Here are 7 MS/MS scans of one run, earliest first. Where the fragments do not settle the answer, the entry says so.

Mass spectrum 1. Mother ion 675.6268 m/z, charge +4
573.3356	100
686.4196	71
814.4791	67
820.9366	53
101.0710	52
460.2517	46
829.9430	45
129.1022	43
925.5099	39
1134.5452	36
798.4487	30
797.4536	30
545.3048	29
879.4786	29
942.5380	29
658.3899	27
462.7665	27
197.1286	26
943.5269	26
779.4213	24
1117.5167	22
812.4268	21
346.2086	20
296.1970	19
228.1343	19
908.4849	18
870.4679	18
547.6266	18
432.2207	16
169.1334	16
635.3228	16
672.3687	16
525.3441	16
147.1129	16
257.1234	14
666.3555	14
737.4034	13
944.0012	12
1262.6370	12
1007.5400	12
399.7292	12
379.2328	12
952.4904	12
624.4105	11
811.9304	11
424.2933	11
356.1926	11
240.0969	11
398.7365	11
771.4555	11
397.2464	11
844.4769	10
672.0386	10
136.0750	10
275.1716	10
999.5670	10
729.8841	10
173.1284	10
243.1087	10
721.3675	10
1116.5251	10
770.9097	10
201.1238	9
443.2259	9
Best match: QNLKGSYDEVKPVVTVQQILNAQK (confidence 99%)
Modified residues: none
Monoisotopic mass: 2698.4654 Da
Observed mass: 2698.478 Da
Stretches of unproven order: Q1-N2, K4-V10, P12-V13
Assignments:
573.3356	100 y_5
686.4196	71 y_6
814.4791	67 y_7
820.9366	53 b_15-H2O^2
101.0710	52 a_1
460.2517	46 y_4
829.9430	45 b_15^2
129.1022	43 y_1-H2O
925.5099	39 y_8-NH3
1134.5452	36 b_10
798.4487	30 ?
797.4536	30 y_7-NH3
545.3048	29 ?
879.4786	29 b_16^2
942.5380	29 y_8
658.3899	27 ?
462.7665	27 ?
197.1286	26 internal-PV
943.5269	26 ?
779.4213	24 b_14^2
1117.5167	22 b_10-NH3
812.4268	21 ?
346.2086	20 y_3
296.1970	19 internal-PVV
228.1343	19 internal-NL
908.4849	18 ?
870.4679	18 b_16-H2O^2
547.6266	18 ?
432.2207	16 ?
169.1334	16 internal-PV-CO
635.3228	16 ?
672.3687	16 ?
525.3441	16 ?
147.1129	16 y_1
257.1234	14 internal-QQ
666.3555	14 ?
737.4034	13 ?
944.0012	12 ?
1262.6370	12 b_11
1007.5400	12 b_18^2
399.7292	12 ?
379.2328	12 ?
952.4904	12 ?
624.4105	11 ?
811.9304	11 ?
424.2933	11 internal-VKPV
356.1926	11 b_3
240.0969	11 ?
398.7365	11 ?
771.4555	11 ?
397.2464	11 internal-PVVT
844.4769	10 ?
672.0386	10 ?
136.0750	10 imm(Y)
275.1716	10 y_2
999.5670	10 ?
729.8841	10 b_13^2
173.1284	10 internal-VT-CO
243.1087	10 b_2
721.3675	10 b_13-NH3^2
1116.5251	10 b_10-H2O
770.9097	10 b_14-NH3^2
201.1238	9 internal-VT
443.2259	9 y_4-NH3

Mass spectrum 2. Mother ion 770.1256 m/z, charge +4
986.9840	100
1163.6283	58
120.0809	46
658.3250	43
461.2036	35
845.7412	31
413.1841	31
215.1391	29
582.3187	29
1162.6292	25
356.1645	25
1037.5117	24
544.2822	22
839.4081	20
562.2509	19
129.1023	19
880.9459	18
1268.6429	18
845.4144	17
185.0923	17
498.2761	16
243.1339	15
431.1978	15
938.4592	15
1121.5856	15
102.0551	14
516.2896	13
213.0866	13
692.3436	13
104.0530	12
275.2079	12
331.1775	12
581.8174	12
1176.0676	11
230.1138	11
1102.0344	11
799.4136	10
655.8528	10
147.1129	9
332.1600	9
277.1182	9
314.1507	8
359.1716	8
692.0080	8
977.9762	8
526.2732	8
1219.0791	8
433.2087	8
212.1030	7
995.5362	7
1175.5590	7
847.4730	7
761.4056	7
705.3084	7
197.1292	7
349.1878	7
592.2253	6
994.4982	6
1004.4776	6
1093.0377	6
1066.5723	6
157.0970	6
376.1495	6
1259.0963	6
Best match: ELMGIPSFETPDYSELFSEEKEMIKK (confidence 99%)
Modified residues: none
Monoisotopic mass: 3076.4661 Da
Observed mass: 3076.473 Da
Stretches of unproven order: E1-L2, M3-G4, S14-L16, S18-I24
Assignments:
986.9840	100 y_16^2
1163.6283	58 ?
120.0809	46 imm(F)
658.3250	43 y_16^3
461.2036	35 internal-PSFE
845.7412	31 y_21^3 M+1
413.1841	31 b_4-H2O
215.1391	29 a_2
582.3187	29 ?
1162.6292	25 ?
356.1645	25 b_3-H2O
1037.5117	24 y_17^2
544.2822	22 b_5
839.4081	20 ?
562.2509	19 internal-PSFET
129.1023	19 y_1-H2O
880.9459	18 y_14^2
1268.6429	18 y_10
845.4144	17 y_21^3
185.0923	17 internal-PS
498.2761	16 ?
243.1339	15 b_2
431.1978	15 b_4
938.4592	15 y_15^2
1121.5856	15 y_9
102.0551	14 a_1
516.2896	13 a_5
213.0866	13 internal-PD
692.3436	13 y_17^3 M+1
104.0530	12 imm(M)
275.2079	12 y_2
331.1775	12 ?
581.8174	12 ?
1176.0676	11 y_19^2 M+1
230.1138	11 ?
1102.0344	11 y_18^2
799.4136	10 y_13^2
655.8528	10 ?
147.1129	9 y_1
332.1600	9 internal-PSF
277.1182	9 internal-FE
314.1507	8 internal-PSF-H2O
359.1716	8 ?
692.0080	8 y_17^3
977.9762	8 y_16-H2O^2
526.2732	8 b_5-H2O
1219.0791	8 y_20^2
433.2087	8 ?
212.1030	7 ?
995.5362	7 ?
1175.5590	7 y_19^2
847.4730	7 ?
761.4056	7 ?
705.3084	7 internal-PDYSEL
197.1292	7 ?
349.1878	7 ?
592.2253	6 internal-PDYSE
994.4982	6 ?
1004.4776	6 b_9
1093.0377	6 y_18-H2O^2
1066.5723	6 ?
157.0970	6 internal-PS-CO
376.1495	6 internal-PDY
1259.0963	6 y_21-NH3^2

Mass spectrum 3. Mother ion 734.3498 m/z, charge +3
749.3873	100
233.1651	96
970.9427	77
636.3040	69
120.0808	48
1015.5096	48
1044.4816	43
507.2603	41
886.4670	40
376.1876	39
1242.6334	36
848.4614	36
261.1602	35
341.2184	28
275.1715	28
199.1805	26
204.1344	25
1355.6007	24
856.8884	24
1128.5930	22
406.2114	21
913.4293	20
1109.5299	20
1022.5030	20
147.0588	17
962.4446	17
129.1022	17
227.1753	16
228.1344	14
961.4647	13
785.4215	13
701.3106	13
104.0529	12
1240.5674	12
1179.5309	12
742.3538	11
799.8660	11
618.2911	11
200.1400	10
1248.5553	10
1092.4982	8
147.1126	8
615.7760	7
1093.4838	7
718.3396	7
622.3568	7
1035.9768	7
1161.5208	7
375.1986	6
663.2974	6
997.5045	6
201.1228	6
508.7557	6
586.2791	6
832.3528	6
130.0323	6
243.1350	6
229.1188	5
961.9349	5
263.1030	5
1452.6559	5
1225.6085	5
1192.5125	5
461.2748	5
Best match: IFDLNDKDMSC[+71.0371]VIETMAGK (confidence 90%)
Observed mass: 2200.028 Da
Assignments:
749.3873	100 y_7
233.1651	96 a_2
970.9427	77 y_17^2
636.3040	69 y_6
120.0808	48 imm(F)
1015.5096	48 ?
1044.4816	43 y_18^2
507.2603	41 y_5
886.4670	40 ?
376.1876	39 b_3
1242.6334	36 ?
848.4614	36 y_8
261.1602	35 b_2
341.2184	28 ?
275.1715	28 y_3
199.1805	26 ?
204.1344	25 y_2
1355.6007	24 y_12
856.8884	24 y_15^2
1128.5930	22 ?
406.2114	21 y_4
913.4293	20 y_16^2
1109.5299	20 y_10
1022.5030	20 y_9
147.0588	17 ?
962.4446	17 ?
129.1022	17 y_1-H2O
227.1753	16 ?
228.1344	14 internal-LN
961.4647	13 b_8
785.4215	13 ?
701.3106	13 b_6-NH3
104.0529	12 imm(M)
1240.5674	12 y_11
1179.5309	12 b_10
742.3538	11 y_13^2
799.8660	11 y_14^2
618.2911	11 y_6-H2O
200.1400	10 internal-LN-CO
1248.5553	10 ?
1092.4982	8 b_9
147.1126	8 y_1
615.7760	7 ?
1093.4838	7 ?
718.3396	7 b_6
622.3568	7 ?
1035.9768	7 ?
1161.5208	7 b_10-H2O
375.1986	6 y_7^2
663.2974	6 ?
997.5045	6 ?
201.1228	6 internal-DL-CO
508.7557	6 ?
586.2791	6 ?
832.3528	6 ?
130.0323	6 ?
243.1350	6 internal-IE
229.1188	5 internal-DL
961.9349	5 y_17-H2O^2
263.1030	5 internal-FD
1452.6559	5 b_12
1225.6085	5 ?
1192.5125	5 ?
461.2748	5 ?

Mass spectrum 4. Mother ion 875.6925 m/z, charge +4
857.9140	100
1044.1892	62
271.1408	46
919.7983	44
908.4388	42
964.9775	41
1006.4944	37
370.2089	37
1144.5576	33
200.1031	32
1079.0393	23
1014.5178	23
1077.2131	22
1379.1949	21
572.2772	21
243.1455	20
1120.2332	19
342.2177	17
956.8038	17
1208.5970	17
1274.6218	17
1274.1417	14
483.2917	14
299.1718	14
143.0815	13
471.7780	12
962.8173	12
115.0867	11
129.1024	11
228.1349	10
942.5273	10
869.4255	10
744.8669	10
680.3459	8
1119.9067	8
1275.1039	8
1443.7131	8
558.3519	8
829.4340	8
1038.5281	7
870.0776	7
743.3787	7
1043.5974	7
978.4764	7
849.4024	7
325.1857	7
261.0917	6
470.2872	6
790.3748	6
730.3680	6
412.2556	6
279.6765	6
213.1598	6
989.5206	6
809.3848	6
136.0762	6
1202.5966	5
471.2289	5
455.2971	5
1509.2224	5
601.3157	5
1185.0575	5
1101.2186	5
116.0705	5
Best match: AAGAVIMEPIMKMEVLTPEENMGDIVGDLNRR (confidence 99%)
Modified residues: none
Monoisotopic mass: 3498.7343 Da
Observed mass: 3498.741 Da
Stretches of unproven order: P9-I10, N21-D24, I25-D28, L29-R32
Assignments:
857.9140	100 y_15^2
1044.1892	62 y_27^3
271.1408	46 b_4
919.7983	44 y_24^3
908.4388	42 y_16^2
964.9775	41 y_17^2
1006.4944	37 y_26^3
370.2089	37 b_5
1144.5576	33 y_20^2
200.1031	32 b_3
1079.0393	23 y_19^2
1014.5178	23 y_18^2
1077.2131	22 y_28^3
1379.1949	21 y_24^2
572.2772	21 y_15^3
243.1455	20 a_4
1120.2332	19 y_30^3 M+1
342.2177	17 ?
956.8038	17 ?
1208.5970	17 y_21^2
1274.6218	17 ?
1274.1417	14 y_22^2
483.2917	14 b_6
299.1718	14 internal-AGAV
143.0815	13 b_2
471.7780	12 y_8^2
962.8173	12 y_25^3
115.0867	11 a_2
129.1024	11 ?
228.1349	10 internal-LN
942.5273	10 ?
869.4255	10 ?
744.8669	10 y_13^2
680.3459	8 y_12^2
1119.9067	8 y_30^3
1275.1039	8 ?
1443.7131	8 y_25^2
558.3519	8 y_4
829.4340	8 ?
1038.5281	7 ?
870.0776	7 ?
743.3787	7 b_8
1043.5974	7 ?
978.4764	7 ?
849.4024	7 y_15-NH3^2
325.1857	7 ?
261.0917	6 internal-ME
470.2872	6 ?
790.3748	6 ?
730.3680	6 internal-PIMKME
412.2556	6 ?
279.6765	6 y_4^2
213.1598	6 internal-VI
989.5206	6 ?
809.3848	6 y_14^2
136.0762	6 ?
1202.5966	5 ?
471.2289	5 internal-IMEP
455.2971	5 a_6
1509.2224	5 y_26^2
601.3157	5 ?
1185.0575	5 b_22-NH3^2
1101.2186	5 ?
116.0705	5 ?

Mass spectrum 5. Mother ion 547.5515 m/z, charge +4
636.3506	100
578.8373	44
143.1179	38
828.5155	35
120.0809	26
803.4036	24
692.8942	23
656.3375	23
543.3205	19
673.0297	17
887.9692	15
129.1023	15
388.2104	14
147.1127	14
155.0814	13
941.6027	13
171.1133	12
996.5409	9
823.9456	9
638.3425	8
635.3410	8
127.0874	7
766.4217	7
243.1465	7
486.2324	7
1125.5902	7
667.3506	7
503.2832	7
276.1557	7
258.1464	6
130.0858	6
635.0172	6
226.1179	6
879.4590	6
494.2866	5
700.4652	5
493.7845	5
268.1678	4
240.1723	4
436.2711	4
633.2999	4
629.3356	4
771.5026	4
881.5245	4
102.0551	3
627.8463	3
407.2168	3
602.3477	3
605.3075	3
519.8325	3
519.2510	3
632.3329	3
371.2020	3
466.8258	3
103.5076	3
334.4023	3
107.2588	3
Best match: AVNKQDFLDAVDRIVGGLEK (confidence 99%)
Modified residues: none
Monoisotopic mass: 2186.1695 Da
Observed mass: 2186.177 Da
Stretches of unproven order: A1-V2, R13-I14, G16-L18
Assignments:
636.3506	100 y_12^2
578.8373	44 y_11^2
143.1179	38 a_2
828.5155	35 ?
120.0809	26 imm(F)
803.4036	24 b_7
692.8942	23 y_13^2
656.3375	23 b_6
543.3205	19 y_10^2
673.0297	17 y_18^3
887.9692	15 y_16^2
129.1023	15 y_1-H2O
388.2104	14 ?
147.1127	14 y_1
155.0814	13 ?
941.6027	13 ?
171.1133	12 b_2
996.5409	9 ?
823.9456	9 y_15^2
638.3425	8 ?
635.3410	8 ?
127.0874	7 ?
766.4217	7 y_14^2
243.1465	7 internal-NK
486.2324	7 internal-NKQD
1125.5902	7 ?
667.3506	7 ?
503.2832	7 y_5
276.1557	7 y_2
258.1464	6 y_2-H2O
130.0858	6 y_1-NH3
635.0172	6 y_17^3
226.1179	6 ?
879.4590	6 y_16-NH3^2
494.2866	5 y_9^2 M+1
700.4652	5 ?
493.7845	5 y_9^2
268.1678	4 ?
240.1723	4 ?
436.2711	4 y_8^2
633.2999	4 ?
629.3356	4 ?
771.5026	4 ?
881.5245	4 ?
102.0551	3 imm(E)
627.8463	3 ?
407.2168	3 ?
602.3477	3 y_6
605.3075	3 ?
519.8325	3 ?
519.2510	3 ?
632.3329	3 ?
371.2020	3 internal-NKQ
466.8258	3 ?
103.5076	3 ?
334.4023	3 ?
107.2588	3 ?
Probable second peptide in the scan: GPIGALLDVLK, charge 2, m/z 548.34; its peaks: b_2 155.0814, b_3 268.1678, y_6 700.4652, y_7 771.5026, y_8 828.5155, y_9 941.6027

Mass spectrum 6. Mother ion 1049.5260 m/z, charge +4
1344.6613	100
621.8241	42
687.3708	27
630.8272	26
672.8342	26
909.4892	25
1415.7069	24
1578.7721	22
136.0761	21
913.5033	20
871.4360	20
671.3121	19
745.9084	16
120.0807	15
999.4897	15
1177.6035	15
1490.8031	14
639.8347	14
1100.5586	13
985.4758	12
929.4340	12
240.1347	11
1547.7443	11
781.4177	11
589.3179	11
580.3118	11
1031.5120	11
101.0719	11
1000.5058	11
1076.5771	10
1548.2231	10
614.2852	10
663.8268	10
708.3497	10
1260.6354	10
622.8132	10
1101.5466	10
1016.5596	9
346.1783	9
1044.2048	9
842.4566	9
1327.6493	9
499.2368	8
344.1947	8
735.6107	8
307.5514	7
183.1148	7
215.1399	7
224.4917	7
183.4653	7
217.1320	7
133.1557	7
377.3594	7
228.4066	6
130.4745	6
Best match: TLEEKGALAYTTIVAANASDPAAMQVYAPFTGASIGEYFR (confidence 90%)
Modified residues: none
Monoisotopic mass: 4194.0620 Da
Observed mass: 4194.075 Da
Stretches of unproven order: T1-L2, E3-L8, I13-V14, A16-A18, S19-V26, P29-F30, G32-A33, S34-I35, E37-R40
Assignments:
1344.6613	100 y_12
621.8241	42 ?
687.3708	27 b_13-H2O^2
630.8272	26 b_12-H2O^2
672.8342	26 y_12^2
909.4892	25 b_18^2
1415.7069	24 y_13
1578.7721	22 y_14
136.0761	21 imm(Y)
913.5033	20 b_9
871.4360	20 y_7
671.3121	19 y_5
745.9084	16 b_14^2
120.0807	15 imm(F)
999.4897	15 y_9
1177.6035	15 b_11
1490.8031	14 b_14
639.8347	14 b_12^2
1100.5586	13 y_10
985.4758	12 ?
929.4340	12 ?
240.1347	11 internal-PAA
1547.7443	11 ?
781.4177	11 b_15^2
589.3179	11 b_11^2
580.3118	11 b_11-H2O^2
1031.5120	11 ?
101.0719	11 imm(Q)
1000.5058	11 ?
1076.5771	10 b_10
1548.2231	10 ?
614.2852	10 y_4
663.8268	10 y_12-H2O^2
708.3497	10 y_13^2
1260.6354	10 b_12-H2O
622.8132	10 ?
1101.5466	10 ?
1016.5596	9 ?
346.1783	9 internal-PFT
1044.2048	9 ?
842.4566	9 b_8
1327.6493	9 y_38^3
499.2368	8 internal-PAAMQ
344.1947	8 ?
735.6107	8 ?
307.5514	7 ?
183.1148	7 ?
215.1399	7 b_2
224.4917	7 ?
183.4653	7 ?
217.1320	7 ?
133.1557	7 ?
377.3594	7 ?
228.4066	6 ?
130.4745	6 ?

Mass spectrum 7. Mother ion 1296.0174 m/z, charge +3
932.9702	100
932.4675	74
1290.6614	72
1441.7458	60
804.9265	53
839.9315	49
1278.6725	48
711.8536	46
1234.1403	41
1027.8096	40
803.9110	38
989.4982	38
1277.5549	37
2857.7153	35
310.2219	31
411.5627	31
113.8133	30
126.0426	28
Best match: YGPQLEDHQQLLIAAADILIEIYMAESTILRTEK (confidence 60%)
Observed mass: 3885.030 Da
Assignments:
932.9702	100 b_17^2 M+1
932.4675	74 b_17^2
1290.6614	72 ?
1441.7458	60 y_12
804.9265	53 ?
839.9315	49 ?
1278.6725	48 y_11
711.8536	46 b_12^2
1234.1403	41 ?
1027.8096	40 ?
803.9110	38 b_14^2
989.4982	38 ?
1277.5549	37 ?
2857.7153	35 ?
310.2219	31 ?
411.5627	31 ?
113.8133	30 ?
126.0426	28 ?

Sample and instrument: The study's record names Cellulophaga lytica and Pseudosulfitobacter pseudonitzschiae. Conditions of this sample: material: cells from agar colonies; medium: RMAR agar (1.2% agar). The peptides come from proteins digested with trypsin. Fragmentation: HCD; instrument: Orbitrap Exploris 480.